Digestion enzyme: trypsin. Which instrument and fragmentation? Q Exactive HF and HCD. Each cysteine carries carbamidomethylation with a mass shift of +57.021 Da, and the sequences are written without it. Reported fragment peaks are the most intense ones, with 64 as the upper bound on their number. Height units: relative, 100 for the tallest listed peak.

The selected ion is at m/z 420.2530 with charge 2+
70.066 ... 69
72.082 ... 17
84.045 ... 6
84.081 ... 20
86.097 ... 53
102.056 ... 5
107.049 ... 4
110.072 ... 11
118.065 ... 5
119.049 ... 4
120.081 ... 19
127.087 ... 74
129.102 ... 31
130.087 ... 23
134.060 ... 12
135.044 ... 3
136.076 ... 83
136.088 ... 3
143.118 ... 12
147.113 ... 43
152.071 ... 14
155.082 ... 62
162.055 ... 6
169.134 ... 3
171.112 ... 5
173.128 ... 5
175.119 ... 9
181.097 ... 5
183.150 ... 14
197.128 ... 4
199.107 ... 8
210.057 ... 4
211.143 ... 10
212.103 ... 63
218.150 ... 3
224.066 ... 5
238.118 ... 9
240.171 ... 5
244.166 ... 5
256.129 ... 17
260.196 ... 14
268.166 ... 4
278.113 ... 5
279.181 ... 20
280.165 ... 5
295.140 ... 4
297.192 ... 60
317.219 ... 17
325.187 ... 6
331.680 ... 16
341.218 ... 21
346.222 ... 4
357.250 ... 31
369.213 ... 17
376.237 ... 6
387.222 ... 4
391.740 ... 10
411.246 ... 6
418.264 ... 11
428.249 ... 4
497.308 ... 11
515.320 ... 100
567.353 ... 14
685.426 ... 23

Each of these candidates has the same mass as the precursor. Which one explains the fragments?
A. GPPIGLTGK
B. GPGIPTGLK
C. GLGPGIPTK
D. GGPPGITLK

Best fit: B

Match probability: 99%
Matched peaks:
70.066  Imm-P
84.081  Imm-K-NH3
86.097  Imm-L/I
127.087  a2
129.102  y1-H2O
130.087  y1-NH3
143.118  internal GI-CO
147.113  y1
155.082  b2
171.112  internal GI
181.097  internal PT-H2O
183.150  internal IP-CO
199.107  internal PT
211.143  internal IP
212.103  b3
238.118  internal PTG-H2O
256.129  internal PTG
260.196  y2
268.166  internal PGI
297.192  a4
317.219  y3
325.187  b4
369.213  internal GIPT
391.740  y8++
411.246  precursor-H2O++
418.264  y4
497.308  y5-H2O
515.320  y5
685.426  y7